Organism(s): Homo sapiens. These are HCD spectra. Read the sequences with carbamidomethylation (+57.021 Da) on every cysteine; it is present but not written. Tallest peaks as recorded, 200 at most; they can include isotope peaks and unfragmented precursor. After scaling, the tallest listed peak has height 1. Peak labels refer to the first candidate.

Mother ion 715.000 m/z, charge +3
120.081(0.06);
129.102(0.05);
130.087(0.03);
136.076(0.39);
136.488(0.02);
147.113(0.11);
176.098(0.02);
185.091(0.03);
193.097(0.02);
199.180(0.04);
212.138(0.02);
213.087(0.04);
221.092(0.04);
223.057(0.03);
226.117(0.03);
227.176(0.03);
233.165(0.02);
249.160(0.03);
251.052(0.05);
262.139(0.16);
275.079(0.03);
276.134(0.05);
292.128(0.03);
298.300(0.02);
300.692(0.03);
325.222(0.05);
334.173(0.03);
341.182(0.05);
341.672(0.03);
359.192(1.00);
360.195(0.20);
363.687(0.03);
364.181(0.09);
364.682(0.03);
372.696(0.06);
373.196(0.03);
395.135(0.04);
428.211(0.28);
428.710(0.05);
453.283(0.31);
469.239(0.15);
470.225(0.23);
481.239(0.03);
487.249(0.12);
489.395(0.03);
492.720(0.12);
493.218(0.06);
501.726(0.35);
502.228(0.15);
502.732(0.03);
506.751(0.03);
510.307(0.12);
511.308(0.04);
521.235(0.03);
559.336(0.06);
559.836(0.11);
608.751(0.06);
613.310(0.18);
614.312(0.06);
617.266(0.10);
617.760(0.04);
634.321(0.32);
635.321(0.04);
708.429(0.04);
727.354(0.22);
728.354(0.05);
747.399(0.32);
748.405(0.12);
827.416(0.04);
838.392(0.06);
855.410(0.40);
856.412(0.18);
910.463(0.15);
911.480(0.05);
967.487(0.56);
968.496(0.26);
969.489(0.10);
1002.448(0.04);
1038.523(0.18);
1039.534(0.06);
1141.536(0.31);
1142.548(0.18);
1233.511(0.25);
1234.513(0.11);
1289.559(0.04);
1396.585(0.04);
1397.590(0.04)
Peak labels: 120.08 imm. F; 129.10 y1-H2O; 130.09 y1-NH3; 136.08 imm. Y; 147.11 y1; 185.09 int. PD-CO; 193.10 int. GY-CO; 199.18 a2; 213.09 int. PD; 221.09 int. GY; 226.12 int. QP; 227.18 b2; 262.14 y2; 275.08 int. CN; 276.13 int. FQ; 292.13 int. AGY; 334.17 int. GYL; 341.18 y3-H2O; 359.19 y3; 360.20 y3 13C; 469.24 y4-H2O; 470.23 y4-NH3; 487.25 y4; 634.32 y5; 635.32 y5 13C; 747.40 y6; 748.41 y6 13C; 910.46 y7; 967.49 y8; 968.50 y8 13C; 1038.52 y9; 1039.53 y9 13C; 1233.51 b11; 1234.51 b11 13C; 1396.59 b12; 1397.59 b12 13C
Possible sequences:
#1 ILQGCNQMCAGYLFQPDK (confidence 90%)
PTMs: only the fixed ones
Formula: C92H143N25O28S3
Calculated monoisotopic mass: 2141.9697 Da
From protein: Glutamate decarboxylase 1 (GAD1, Q99259)
Residues: 423-440
Organism: Homo sapiens
Neutral mass: 2141.978 Da
Stretches of unproven order: Q3-C9